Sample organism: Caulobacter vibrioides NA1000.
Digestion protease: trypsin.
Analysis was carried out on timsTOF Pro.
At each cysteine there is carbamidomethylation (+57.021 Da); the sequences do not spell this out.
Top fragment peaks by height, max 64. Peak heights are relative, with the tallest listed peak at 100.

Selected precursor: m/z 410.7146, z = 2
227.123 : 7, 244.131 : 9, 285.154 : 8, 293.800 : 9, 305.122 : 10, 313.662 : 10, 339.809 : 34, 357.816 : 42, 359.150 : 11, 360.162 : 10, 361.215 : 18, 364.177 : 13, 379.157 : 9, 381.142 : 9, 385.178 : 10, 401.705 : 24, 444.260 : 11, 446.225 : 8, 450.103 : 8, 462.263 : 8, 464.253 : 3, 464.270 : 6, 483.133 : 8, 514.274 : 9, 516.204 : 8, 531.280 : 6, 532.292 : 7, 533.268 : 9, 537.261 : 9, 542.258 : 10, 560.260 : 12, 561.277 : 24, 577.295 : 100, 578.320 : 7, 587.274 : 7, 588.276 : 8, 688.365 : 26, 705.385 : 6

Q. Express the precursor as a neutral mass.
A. With 1.00728 as the proton mass, (m/z − 1.00728) × 2 = 819.415 Da.

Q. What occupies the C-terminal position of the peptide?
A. Arginine [R].

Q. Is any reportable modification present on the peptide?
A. Yes: deamidation on N3.

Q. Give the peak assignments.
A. 361.215 y3, 462.263 y4, 577.295 y5, 705.385 y6, 244.131 b2, 359.150 b3, 444.260 y4-H2O, 560.260 y5-NH3, 688.365 y6-NH3, 401.705 precursor-H2O^2

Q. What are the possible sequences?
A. DKN[Deamidated]TSVR [0.90]

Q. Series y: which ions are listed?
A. y3, y4, y5 and y6.

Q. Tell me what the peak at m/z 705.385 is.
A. Ion y6 is the peak at m/z 705.385: the last 6 residues (KNTSVR), charge 1+.

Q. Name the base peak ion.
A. m/z 577.295 is y5: the last 5 residues (NTSVR), charge 1+.

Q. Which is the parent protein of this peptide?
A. Beta-barrel porin type 2 (CCNA_00162, A0A0H3C3X1), residues 33 to 39.